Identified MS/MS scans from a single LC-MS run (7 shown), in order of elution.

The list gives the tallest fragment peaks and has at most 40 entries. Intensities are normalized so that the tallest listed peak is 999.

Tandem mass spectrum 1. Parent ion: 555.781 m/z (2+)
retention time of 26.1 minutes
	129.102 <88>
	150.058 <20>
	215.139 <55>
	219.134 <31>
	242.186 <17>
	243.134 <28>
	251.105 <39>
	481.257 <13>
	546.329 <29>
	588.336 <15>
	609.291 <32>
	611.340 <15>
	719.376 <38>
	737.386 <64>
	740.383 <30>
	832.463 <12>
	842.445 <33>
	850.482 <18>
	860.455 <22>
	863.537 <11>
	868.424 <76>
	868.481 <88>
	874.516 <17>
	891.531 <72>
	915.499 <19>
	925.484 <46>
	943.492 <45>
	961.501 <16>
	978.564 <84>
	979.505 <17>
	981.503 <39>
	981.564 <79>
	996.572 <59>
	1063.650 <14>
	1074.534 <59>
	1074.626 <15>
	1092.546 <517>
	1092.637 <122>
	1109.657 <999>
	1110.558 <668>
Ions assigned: y1 (150.058), y2 (251.105), y5 (609.291), y6 (737.386), y7 (868.424), y8 (981.503), b2 (243.134), b7 (860.455), b8 (961.501), b8++ (481.257), y6-H2O (719.376), b7-H2O (842.445), b8-H2O (943.492), a2 (215.139), a7 (832.463), parent (1110.558)
Rank 1: ELMKKTETM, probability 90%
Mods: none; Calculated monoisotopic mass: 1109.5461 Da; Matched intensity: 33%; Cleavages seen: 6 of 8; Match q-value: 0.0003
Apparently also in the isolation window: KLKEKTYSL [z=2] - y2 (219.134), b2 (242.186), y5 (611.340), y6 (740.383), y7 (868.481), b7 (891.531), b8 (978.564), y8 (981.564)

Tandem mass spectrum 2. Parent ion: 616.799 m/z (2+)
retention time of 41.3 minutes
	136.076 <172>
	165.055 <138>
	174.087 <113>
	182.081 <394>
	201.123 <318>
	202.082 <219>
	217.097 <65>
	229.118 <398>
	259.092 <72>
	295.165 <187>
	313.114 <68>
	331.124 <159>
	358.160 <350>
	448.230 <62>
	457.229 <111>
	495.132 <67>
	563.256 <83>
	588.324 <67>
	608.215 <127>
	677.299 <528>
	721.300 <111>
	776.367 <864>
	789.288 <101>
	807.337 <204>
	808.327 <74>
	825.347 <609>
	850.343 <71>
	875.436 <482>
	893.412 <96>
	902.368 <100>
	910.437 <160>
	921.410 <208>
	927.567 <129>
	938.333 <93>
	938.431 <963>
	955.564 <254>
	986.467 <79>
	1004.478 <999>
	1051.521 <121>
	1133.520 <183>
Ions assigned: y3 (448.230), y4 (563.256), y5 (677.299), y6 (776.367), y7 (875.436), y8 (1004.478), y9 (1133.520), b2 (229.118), b3 (358.160), b4 (457.229), y8-H2O (986.467), a2 (201.123), internal EE (259.092)
Rank 1: VEEVVNDRSW, probability 99%
Mods: none; Calculated monoisotopic mass: 1231.5833 Da; Matched intensity: 47%; Cleavages seen: 7 of 9; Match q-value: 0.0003

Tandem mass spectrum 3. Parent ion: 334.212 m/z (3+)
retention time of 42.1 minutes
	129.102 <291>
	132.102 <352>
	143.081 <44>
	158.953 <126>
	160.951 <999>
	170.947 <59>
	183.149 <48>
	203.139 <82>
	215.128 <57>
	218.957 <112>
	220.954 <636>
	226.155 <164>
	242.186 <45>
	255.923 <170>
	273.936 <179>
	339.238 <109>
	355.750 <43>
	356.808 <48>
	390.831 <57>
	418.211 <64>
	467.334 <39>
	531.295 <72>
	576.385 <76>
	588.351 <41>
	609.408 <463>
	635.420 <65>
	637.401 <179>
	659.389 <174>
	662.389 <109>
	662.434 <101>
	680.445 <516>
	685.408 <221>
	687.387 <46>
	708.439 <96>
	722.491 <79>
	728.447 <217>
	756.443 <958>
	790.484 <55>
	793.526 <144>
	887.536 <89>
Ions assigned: y1 (132.102), y2 (203.139), y6 (662.389), y7 (790.484), y8 (887.536), b3 (339.238), y5-H2O (531.295), a2 (183.149)
Rank 1: LPKLKSMAL, probability 90%
Mods: none; Calculated monoisotopic mass: 999.6151 Da; Matched intensity: 12%; Cleavages seen: 5 of 8; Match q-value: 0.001

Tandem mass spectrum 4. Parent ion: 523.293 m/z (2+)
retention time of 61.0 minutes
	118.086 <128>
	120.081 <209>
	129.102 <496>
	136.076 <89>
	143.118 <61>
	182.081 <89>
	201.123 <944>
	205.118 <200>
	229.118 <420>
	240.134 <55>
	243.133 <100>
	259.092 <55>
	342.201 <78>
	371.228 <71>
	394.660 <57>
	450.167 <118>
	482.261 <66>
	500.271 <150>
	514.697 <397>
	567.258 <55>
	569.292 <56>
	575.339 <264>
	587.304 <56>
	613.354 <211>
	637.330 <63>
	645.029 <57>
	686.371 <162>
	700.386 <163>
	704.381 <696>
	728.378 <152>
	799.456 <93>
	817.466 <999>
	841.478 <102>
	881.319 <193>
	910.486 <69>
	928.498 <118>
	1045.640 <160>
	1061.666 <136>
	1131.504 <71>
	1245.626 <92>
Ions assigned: y1 (118.086), y2 (205.118), y5 (575.339), y6 (704.381), y7 (817.466), b2 (229.118), b3 (342.201), b6 (728.378), b8 (928.498), y6-H2O (686.371), y7-H2O (799.456), b8-H2O (910.486), a2 (201.123), a6 (700.386), internal IE (243.133), internal IEK (371.228), internal IEKE (500.271)
Rank 1: DLIEKELSV, probability 99%
Mods: none; Calculated monoisotopic mass: 1044.5703 Da; Matched intensity: 62%; Cleavages seen: 6 of 8; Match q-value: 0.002

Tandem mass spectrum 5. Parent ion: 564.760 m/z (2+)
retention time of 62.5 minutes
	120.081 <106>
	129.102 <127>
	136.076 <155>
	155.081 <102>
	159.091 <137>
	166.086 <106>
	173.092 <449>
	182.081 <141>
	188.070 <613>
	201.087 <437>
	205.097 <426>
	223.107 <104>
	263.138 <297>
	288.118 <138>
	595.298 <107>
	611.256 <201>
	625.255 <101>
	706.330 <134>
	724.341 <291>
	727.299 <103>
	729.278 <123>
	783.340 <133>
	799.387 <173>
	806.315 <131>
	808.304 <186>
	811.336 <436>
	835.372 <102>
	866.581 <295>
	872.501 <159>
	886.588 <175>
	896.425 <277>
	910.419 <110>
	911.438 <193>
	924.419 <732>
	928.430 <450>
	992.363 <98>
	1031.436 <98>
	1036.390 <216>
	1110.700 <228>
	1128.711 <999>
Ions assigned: y1 (205.097), y6 (799.387), y7 (928.430), b2 (201.087), b6 (625.255), b7 (811.336), b8 (924.419), y7-H2O (910.419), a2 (173.092), a7 (783.340), a8 (896.425), internal EAS (288.118), immonium W (159.091)
Rank 1: AEEASHWLW, probability 99%
Mods: none; Calculated monoisotopic mass: 1127.5036 Da; Matched intensity: 42%; Cleavages seen: 5 of 8; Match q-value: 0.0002

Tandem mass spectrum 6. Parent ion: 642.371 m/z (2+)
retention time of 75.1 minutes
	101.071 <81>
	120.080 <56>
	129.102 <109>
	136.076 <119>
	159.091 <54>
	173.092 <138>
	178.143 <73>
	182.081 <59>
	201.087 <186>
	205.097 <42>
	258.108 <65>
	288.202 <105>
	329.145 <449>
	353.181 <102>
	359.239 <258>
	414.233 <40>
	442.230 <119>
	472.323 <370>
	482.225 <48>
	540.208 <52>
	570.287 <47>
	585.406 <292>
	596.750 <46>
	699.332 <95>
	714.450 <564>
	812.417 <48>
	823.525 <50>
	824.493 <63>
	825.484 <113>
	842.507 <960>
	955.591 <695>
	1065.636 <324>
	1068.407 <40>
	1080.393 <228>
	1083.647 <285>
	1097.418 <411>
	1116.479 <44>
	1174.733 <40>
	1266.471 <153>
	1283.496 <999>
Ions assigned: y2 (288.202), y3 (359.239), y4 (472.323), y5 (585.406), y6 (714.450), y7 (842.507), y8 (955.591), y9 (1083.647), b2 (201.087), b3 (329.145), b4 (442.230), b5 (570.287), b6 (699.332), b7 (812.417), y7-H2O (824.493), y7-NH3 (825.484), y9-H2O (1065.636), a2 (173.092), a4 (414.233), internal EQ (258.108), immonium Q (101.071)
Rank 1: AEQLQEIIARL, probability 99%
Mods: none; Calculated monoisotopic mass: 1282.7245 Da; Matched intensity: 66%; Cleavages seen: 8 of 10; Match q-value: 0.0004

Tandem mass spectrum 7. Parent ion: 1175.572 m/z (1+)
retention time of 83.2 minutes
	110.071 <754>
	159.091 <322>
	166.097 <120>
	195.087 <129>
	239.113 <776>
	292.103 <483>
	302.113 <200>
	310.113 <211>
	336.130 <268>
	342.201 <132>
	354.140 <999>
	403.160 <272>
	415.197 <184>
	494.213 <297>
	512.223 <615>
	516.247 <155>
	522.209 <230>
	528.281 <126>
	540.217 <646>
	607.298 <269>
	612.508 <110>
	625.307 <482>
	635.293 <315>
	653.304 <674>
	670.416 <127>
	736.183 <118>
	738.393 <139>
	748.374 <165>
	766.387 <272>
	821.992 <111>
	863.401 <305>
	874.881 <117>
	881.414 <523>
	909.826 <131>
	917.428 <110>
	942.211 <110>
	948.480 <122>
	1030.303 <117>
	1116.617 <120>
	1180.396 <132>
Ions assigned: b2 (239.113), b3 (354.140), b4 (540.217), b5 (653.304), b6 (766.387), b7 (881.414), b4-H2O (522.209), b5-H2O (635.293), b6-H2O (748.374), b7-H2O (863.401), a4 (512.223), a5 (625.307), a6 (738.393), internal DW (302.113), internal LLD (342.201), internal TDW (403.160), internal DWL (415.197), internal TDWL (516.247), internal DWLL (528.281), immonium H (110.071), immonium W (159.091)
Rank 1: HTDWLLDLY, probability 99%
Mods: none; Calculated monoisotopic mass: 1174.5659 Da; Matched intensity: 72%; Cleavages seen: 6 of 8; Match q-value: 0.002

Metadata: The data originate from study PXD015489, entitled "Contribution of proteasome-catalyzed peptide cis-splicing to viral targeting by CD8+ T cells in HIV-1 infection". The sample derives from Homo sapiens. Cells lysed, HLA-I complexes immunoprecipitated with W6/32, peptides acid-eluted, RP-HPLC fractionated (odd/even pools without beta2-microglobulin), label-free LC-MS/MS on Orbitrap Fusion Lumos with de novo sequencing. The sample: strain: C8166; material: T cell line cells; treatment: uninfected; extract: HLA class I-bound peptides (W6/32 immunoprecipitation). Proteolytic digestion was not part of the sample preparation. Data acquired on Orbitrap Fusion Lumos.